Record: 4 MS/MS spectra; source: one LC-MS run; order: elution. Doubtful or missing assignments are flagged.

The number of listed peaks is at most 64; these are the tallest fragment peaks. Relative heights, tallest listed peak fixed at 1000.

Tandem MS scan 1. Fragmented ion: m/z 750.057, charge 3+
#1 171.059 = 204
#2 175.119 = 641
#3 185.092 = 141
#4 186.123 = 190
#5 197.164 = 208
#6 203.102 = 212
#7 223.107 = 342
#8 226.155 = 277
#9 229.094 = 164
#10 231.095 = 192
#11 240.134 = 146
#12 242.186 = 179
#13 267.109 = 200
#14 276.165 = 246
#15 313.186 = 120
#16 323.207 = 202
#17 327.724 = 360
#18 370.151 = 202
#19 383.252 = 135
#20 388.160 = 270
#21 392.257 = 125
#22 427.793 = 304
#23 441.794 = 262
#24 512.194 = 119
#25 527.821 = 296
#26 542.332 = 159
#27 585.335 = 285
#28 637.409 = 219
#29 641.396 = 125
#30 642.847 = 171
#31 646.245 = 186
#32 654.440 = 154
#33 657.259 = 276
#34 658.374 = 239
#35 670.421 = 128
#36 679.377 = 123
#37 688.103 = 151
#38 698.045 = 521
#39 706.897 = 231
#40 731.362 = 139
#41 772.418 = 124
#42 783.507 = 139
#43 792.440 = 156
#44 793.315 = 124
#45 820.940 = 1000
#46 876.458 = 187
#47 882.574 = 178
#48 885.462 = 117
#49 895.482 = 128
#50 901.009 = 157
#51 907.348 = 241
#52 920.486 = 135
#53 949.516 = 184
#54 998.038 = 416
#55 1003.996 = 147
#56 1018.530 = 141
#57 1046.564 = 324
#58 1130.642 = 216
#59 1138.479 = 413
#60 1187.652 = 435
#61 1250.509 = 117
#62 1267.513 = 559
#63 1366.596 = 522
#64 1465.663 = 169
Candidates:
- [Acetyl]-NPPKEPMKDDITGEPLIRR [90%]
Assigned peaks: 175.119 is y1, 240.134 is b4^2, 323.207 is int(PPK), 327.724 is y5^2, 527.821 is y9^2, 585.335 is y10^2, 637.409 is y5-NH3, 642.847 is y11^2, 654.440 is y5, 698.045 is y18^3, 706.897 is y12^2, 772.418 is y13^2, 820.940 is y14^2, 876.458 is y15-H2O^2, 885.462 is y15^2, 949.516 is y16^2, 998.038 is y17^2, 1046.564 is y18^2

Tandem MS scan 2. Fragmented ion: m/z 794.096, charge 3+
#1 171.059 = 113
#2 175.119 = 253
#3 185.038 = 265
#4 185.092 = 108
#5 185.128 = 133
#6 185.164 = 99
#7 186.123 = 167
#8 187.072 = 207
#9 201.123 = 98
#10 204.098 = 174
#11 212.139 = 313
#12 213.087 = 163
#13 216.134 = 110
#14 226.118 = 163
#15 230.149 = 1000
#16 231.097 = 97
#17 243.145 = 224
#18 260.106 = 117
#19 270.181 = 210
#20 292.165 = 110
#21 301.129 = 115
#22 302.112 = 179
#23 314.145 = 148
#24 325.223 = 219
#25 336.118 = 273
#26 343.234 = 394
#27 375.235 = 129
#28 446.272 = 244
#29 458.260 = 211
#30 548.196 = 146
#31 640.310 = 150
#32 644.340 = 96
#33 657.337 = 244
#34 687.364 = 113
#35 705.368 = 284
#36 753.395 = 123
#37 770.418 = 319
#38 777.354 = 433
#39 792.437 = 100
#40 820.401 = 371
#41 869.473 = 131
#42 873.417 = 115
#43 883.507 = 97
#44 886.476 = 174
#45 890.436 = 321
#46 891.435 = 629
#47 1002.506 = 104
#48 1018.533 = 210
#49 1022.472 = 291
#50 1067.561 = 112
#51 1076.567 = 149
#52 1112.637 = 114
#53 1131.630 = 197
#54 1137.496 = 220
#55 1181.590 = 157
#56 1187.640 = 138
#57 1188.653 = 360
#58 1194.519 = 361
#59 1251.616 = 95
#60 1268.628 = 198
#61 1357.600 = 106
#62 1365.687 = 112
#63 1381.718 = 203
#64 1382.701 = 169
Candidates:
- TKIDWNKILSYKIGKEMQNA [99%]
Assigned peaks: 187.072 is y2-NH3, 204.098 is y2, 212.139 is b2-H2O, 230.149 is b2, 314.145 is y3-H2O, 325.223 is b3-H2O, 343.234 is b3, 458.260 is b4, 644.340 is b5, 777.354 is y7, 873.417 is y8-NH3, 886.476 is b7, 890.436 is y8, 1018.533 is y9, 1067.561 is y18-NH3^2, 1112.637 is b9, 1181.590 is y10, 1268.628 is y11, 1381.718 is y12

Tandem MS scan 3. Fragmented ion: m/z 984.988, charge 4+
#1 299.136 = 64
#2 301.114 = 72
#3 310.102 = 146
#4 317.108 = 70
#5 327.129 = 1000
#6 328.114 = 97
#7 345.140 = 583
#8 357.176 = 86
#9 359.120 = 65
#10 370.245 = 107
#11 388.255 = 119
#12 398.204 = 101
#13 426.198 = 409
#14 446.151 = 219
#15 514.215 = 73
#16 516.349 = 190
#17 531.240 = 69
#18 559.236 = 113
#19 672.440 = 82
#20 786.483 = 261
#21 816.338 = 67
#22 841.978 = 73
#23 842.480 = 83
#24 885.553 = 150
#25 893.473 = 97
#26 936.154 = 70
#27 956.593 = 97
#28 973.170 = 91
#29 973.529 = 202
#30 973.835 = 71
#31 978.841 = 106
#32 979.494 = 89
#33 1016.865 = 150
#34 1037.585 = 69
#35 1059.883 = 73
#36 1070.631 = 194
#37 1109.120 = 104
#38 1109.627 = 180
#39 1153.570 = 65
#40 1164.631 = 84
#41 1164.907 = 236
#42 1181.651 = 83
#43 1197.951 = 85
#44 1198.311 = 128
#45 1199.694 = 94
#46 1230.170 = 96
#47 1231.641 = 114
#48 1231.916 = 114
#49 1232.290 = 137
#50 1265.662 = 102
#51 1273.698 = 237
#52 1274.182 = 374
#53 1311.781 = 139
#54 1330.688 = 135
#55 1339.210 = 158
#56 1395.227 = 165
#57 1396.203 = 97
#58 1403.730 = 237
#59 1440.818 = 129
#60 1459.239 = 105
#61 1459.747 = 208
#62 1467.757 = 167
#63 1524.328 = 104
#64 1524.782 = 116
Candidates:
- DQTVSDNELQEMSNQGSKYVNKEIQNAVNGVKQIK as its M+1 isotope [75%]
- DQTVSDN[Deamidated]ELQEMSNQGSKYVNKEIQNAVNGVKQIK [10%]
Assigned peaks for the first candidate: 317.108 is int(SDN), 327.129 is b3-H2O, 328.114 is b3-NH3, 345.140 is b3, 357.176 is int(NEL), 359.120 is int(DNE), 370.245 is y3-H2O, 388.255 is y3, 426.198 is b4-H2O, 446.151 is int(SDNE), 514.215 is b5-NH3, 516.349 is y4, 531.240 is b5, 672.440 is y6, 786.483 is y7, 841.978 is y15^2, 842.480 is y15^2+i, 885.553 is y8, 936.154 is y25^3, 956.593 is y9, 978.841 is y26^3, 1070.631 is y10, 1109.120 is y20^2, 1109.627 is y20^2+i, 1164.631 is y21-NH3^2, 1164.907 is y31^3, 1230.170 is y22^2, 1273.698 is y23^2, 1311.781 is y12, 1330.688 is y24-NH3^2, 1339.210 is y24^2, 1395.227 is y25-NH3^2, 1403.730 is y25^2, 1440.818 is y13, 1459.239 is y26-NH3^2, 1459.747 is y26-NH3^2+i, 1467.757 is y26^2

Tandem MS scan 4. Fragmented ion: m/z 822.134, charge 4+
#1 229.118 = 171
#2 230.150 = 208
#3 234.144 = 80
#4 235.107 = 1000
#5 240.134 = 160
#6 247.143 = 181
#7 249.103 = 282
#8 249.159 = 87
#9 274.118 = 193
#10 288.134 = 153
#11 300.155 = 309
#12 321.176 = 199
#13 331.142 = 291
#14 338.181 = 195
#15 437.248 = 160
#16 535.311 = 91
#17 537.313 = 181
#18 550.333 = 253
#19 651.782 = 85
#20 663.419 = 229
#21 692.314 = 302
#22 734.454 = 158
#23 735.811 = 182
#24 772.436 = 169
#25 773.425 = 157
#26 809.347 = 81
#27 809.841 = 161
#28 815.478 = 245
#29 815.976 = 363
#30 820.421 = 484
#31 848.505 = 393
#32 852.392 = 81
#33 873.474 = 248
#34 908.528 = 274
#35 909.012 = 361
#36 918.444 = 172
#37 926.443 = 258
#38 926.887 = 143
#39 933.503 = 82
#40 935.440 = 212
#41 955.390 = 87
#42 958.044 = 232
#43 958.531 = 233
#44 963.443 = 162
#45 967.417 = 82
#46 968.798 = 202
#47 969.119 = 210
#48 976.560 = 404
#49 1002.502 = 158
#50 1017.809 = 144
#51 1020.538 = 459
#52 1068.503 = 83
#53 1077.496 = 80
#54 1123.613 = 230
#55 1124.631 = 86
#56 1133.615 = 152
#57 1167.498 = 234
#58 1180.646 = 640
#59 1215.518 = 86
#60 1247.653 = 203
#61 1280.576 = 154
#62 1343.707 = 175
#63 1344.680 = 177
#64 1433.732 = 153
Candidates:
- SFFTDDDKQDHLSWEWNLSIKKEWTE as its M+1 isotope [85%]
- SFFTDDDKQ[Deamidated]DHLSWEWNLSIKKEWTE [5%]
Deamidation and a 13C precursor both add about 1 Da.
Assigned peaks for the first candidate: 235.107 is b2, 338.181 is int(HLS), 692.314 is y5, 820.421 is y6, 918.444 is y14^2, 933.503 is y7, 1020.538 is y8, 1133.615 is y9, 1167.498 is b19-H2O^2, 1247.653 is y10, 1433.732 is y11

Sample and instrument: Biological source: Homo sapiens. Conditions of this sample: clinical group: rheumatoid arthritis; material: CD14+ monocytes; method: LC-MS/MS Q Exactive. Precursors were fragmented using HCD.